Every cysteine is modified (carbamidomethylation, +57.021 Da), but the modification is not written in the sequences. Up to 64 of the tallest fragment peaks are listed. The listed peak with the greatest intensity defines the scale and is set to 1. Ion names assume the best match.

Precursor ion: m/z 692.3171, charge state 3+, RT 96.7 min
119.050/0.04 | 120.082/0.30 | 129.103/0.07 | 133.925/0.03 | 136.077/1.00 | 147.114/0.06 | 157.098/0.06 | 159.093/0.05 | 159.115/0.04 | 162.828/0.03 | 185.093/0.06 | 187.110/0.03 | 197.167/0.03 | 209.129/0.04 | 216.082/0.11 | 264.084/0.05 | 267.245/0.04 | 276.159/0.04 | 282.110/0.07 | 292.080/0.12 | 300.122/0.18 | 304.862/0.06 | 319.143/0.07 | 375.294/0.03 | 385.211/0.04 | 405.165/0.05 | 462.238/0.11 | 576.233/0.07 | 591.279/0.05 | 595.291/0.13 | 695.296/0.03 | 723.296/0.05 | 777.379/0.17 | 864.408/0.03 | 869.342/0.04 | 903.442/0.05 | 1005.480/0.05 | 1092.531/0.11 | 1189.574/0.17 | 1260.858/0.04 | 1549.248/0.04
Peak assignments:
* 136.077 = immonium Y
* 120.082 = immonium F
* 300.122 = int(PSD)
* 777.379 = y6
* 1189.574 = y10
* 595.291 = y10^2+
* 292.080 = b2
* 1092.531 = y9
* 462.238 = y3
* 576.233 = b5
* 129.103 = y1-H2O
* 282.110 = int(PSD-H2O)
* 319.143 = int(NGF)
* 147.114 = y1
* 185.093 = int(PS)
* 157.098 = int(PS-CO)
* 1005.480 = y8
* 591.279 = y4
* 159.093 = immonium W
* 723.296 = b6
* 264.084 = a2
* 405.165 = b3
* 159.115 = int(SV-CO)
* 869.342 = b7-NH3
* 276.159 = y2
* 187.110 = int(SV)
Assignment: CMINGFYPSDISVEWEK (firm)
PTMs: only the fixed ones
Molecular formula: C93H135N21O29S2
Mass error: +5.7 ppm
Share of listed intensity explained: 84%
Precursor neutral mass: 2073.929 Da
Termini: one end was not made by the enzyme
Order not fixed by the main ion series: C1-M2, N4-G5, D10-I11, S12-V13

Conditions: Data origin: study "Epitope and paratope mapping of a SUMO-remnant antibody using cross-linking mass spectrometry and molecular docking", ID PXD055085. The sample was obtained from Oryctolagus sp. 'Rabbit_OD'. Sample details: material: purified SUMO-remnant antibody; treatment: cross-linked with NQTGG peptide (DSS). Cleaved with trypsin.